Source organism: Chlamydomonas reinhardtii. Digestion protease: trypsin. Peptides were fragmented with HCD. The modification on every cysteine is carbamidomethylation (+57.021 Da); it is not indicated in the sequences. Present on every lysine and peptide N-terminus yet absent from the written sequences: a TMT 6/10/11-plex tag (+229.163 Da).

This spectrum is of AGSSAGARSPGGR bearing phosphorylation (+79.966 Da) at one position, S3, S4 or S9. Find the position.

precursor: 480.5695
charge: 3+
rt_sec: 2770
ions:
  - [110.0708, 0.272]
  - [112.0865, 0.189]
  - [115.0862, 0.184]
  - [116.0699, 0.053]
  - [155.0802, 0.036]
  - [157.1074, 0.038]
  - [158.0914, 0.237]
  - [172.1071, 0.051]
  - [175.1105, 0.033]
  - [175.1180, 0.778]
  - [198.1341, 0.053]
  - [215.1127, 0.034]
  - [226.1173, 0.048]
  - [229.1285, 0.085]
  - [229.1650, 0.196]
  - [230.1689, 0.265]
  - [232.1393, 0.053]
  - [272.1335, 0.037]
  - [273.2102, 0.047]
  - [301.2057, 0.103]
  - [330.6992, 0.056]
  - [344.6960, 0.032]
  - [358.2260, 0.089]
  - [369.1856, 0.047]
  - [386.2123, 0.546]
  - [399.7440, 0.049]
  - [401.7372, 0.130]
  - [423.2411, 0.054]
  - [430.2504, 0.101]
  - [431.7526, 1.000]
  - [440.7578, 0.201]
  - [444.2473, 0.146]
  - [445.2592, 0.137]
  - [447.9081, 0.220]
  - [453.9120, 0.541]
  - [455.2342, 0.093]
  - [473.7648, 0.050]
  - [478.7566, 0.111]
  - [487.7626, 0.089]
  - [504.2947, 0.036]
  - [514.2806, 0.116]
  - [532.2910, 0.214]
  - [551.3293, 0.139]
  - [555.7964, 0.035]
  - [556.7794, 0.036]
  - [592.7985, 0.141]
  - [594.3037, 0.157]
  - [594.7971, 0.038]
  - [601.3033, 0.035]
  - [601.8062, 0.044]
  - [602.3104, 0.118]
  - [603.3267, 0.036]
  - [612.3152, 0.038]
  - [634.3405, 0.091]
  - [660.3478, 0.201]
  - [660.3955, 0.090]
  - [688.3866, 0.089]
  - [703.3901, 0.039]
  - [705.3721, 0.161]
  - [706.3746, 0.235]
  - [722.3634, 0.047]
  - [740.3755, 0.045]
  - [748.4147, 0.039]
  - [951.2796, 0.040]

For b(8)++ at 444.2473, b(4)+ at 532.2910 and b(6)+ at 660.3478, S9 gives a match and placement on S4 gives none. S9 accounts for b(8)++ at 444.2473, b(4)+ at 532.2910 and b(6)+ at 660.3478, which S3 cannot do. The site is S9, that is, AGSSAGARS[+79.9663]PGGR.

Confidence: near certain, 99%
Marked peaks:
Imm-R-NH3: 112.0865
y(1)-H2O+: 157.1074
y(1)-NH3+: 158.0914
y(1)+: 175.1180
y(2)-NH3+: 215.1127
whole tag: 230.1689
y(2)+: 232.1393
y(3)-NH3+: 272.1335
a(1)+: 273.2102
b(1)+: 301.2057
b(2)+: 358.2260
y(4)-NH3+: 369.1856
y(4)+: 386.2123
b(8)++: 444.2473
b(3)+: 445.2592
precursor-H3PO4+++: 447.9081
y(5)-H3PO4+: 455.2342
b(9)-H3PO4++: 478.7566
a(4)+: 504.2947
b(4)-H2O+: 514.2806
b(4)+: 532.2910
b(11)-H3PO4++: 555.7964
b(5)+: 603.3267
b(6)+: 660.3478